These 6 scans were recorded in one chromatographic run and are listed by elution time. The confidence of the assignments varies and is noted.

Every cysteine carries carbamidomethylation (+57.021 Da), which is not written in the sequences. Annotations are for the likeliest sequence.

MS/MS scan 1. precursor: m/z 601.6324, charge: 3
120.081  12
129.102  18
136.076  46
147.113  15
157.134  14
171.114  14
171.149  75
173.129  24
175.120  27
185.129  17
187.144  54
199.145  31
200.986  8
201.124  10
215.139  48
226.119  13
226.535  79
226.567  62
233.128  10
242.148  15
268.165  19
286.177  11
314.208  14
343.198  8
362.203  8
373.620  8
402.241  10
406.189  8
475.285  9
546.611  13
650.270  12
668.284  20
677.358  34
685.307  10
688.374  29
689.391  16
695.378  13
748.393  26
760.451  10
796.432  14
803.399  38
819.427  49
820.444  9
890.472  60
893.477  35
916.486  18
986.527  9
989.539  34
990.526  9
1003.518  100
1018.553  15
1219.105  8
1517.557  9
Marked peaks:
| m/z | ion |
|---|---|
| 147.113 | y1 +K |
| 362.203 | y4 +AGS |
| 475.285 | y5 +L |
| 695.378 | y7 +GY |
| 796.432 | y8 +T |
| 893.477 | y9 +P |
| 685.307 | b6 |
| 129.102 | y1-18 |
| 677.358 | y7-18 |
| 1003.518 | y10-18 |
| 668.284 | b6-17 |
| 120.081 | imm F |
| 136.076 | imm Y |
Suggested sequence: QGQHFSPQPTGYLAGSK
Posterior probability: 0.90
Next best: none close
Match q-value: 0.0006
Likely interfering peptide: VVSIDTNAVQR (2+), giving y1 175.120, b2 199.145, b3 286.177, y6 688.374, y7 803.399, y8 916.486

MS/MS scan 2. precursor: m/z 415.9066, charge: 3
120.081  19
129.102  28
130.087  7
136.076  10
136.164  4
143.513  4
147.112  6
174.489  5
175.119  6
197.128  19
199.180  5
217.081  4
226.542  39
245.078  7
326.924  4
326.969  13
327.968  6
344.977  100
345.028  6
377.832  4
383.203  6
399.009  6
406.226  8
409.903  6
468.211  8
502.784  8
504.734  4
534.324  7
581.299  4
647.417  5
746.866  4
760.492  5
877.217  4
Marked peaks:
| m/z | ion |
|---|---|
| 147.112 | y1 +K |
| 406.226 | y4 +TTG |
| 534.324 | y5 +K |
| 760.492 | y7 +IL |
| 502.784 | y9^2 +DE |
| 129.102 | y1-18 |
| 130.087 | y1-17 |
| 468.211 | b4-18 |
| 409.903 | p-18^3 |
Suggested sequence: QLDEILKTTGK
Posterior probability: 0.99
Next best: none close
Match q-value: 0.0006

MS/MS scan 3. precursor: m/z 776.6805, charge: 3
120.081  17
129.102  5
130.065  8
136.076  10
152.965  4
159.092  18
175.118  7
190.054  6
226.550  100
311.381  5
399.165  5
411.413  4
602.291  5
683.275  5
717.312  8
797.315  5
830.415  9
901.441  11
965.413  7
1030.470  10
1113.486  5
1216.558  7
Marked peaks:
| m/z | ion |
|---|---|
| 175.118 | y1 +R |
| 602.291 | y4 +YTY |
| 717.312 | y5 +D |
| 830.415 | y6 +L |
| 901.441 | y7 +A |
| 1030.470 | y8 +E |
| 1216.558 | y9 +W |
| 683.275 | b6 |
| 797.315 | b7 +N |
| 399.165 | b7^2 |
| 965.413 | b9 +PA |
| 120.081 | imm F |
| 136.076 | imm Y |
| 159.092 | imm W |
Suggested sequence: SNDTHQNPAFWEALDYTYR
Posterior probability: 0.99
Next best: none close
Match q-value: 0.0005

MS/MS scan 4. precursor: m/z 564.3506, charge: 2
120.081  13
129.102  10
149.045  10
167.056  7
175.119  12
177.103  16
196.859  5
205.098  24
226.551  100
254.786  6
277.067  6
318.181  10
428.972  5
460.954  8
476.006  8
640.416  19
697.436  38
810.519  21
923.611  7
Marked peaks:
| m/z | ion |
|---|---|
| 175.119 | y1 +R |
| 640.416 | y6 |
| 697.436 | y7 +G |
| 810.519 | y8 +L |
| 923.611 | y9 +L |
| 205.098 | b2 +GF |
| 318.181 | b3 +L |
| 177.103 | a2 |
| 120.081 | imm F |
Suggested sequence: GFLLGPIIAAR
Posterior probability: 0.99
Next best: none close
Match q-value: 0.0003

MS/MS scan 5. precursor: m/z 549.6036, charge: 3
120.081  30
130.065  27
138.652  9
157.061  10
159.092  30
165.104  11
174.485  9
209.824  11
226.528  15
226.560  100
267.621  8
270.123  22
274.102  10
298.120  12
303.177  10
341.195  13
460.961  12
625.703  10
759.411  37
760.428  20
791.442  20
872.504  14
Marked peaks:
| m/z | ion |
|---|---|
| 341.195 | y3 +GHK |
| 759.411 | y7 |
| 872.504 | y8 +I |
| 298.120 | b2-18 |
| 274.102 | internal TGD |
| 120.081 | imm F |
| 159.092 | imm W |
Suggested sequence: EWTGDWIGTFIGHK
Posterior probability: 0.60
Next best: something unlisted (0.40)

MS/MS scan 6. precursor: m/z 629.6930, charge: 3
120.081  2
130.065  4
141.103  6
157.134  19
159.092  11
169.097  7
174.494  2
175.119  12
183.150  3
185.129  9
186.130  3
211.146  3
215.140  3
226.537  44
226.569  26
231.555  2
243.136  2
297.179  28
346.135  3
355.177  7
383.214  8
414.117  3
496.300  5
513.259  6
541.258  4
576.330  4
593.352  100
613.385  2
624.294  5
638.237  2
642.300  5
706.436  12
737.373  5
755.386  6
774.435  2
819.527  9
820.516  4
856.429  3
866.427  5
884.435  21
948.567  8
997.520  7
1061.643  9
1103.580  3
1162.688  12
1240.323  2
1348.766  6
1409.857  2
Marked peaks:
| m/z | ion |
|---|---|
| 175.119 | y1 +R |
| 383.214 | y3 +AH |
| 496.300 | y4 +L |
| 593.352 | y5 +P |
| 297.179 | y5^2 |
| 706.436 | y6 +I |
| 819.527 | y7 +I |
| 948.567 | y8 +E |
| 1061.643 | y9 +L |
| 1162.688 | y10 +T |
| 1348.766 | y11 +W |
| 185.129 | b2 +LA |
| 576.330 | y5-17 |
| 157.134 | a2 |
| 141.103 | internal AP-28 |
| 169.097 | internal AP |
| 183.150 | internal IP-28 |
| 211.146 | internal IP |
| 215.140 | internal TL |
| 243.136 | internal LE |
| 355.177 | internal PAW |
| 541.258 | internal PAWW |
| 642.300 | internal PAWWT |
| 755.386 | internal PAWWTL |
| 159.092 | imm W |
Suggested sequence: LAPAWWTLEIIPLAHR
Posterior probability: 0.99
Next best: none close
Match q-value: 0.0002

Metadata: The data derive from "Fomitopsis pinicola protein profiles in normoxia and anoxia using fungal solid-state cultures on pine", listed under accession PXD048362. Organism(s): Fomitopsis pinicola. Protease used: trypsin. The spectra were recorded on Orbitrap Exploris 480.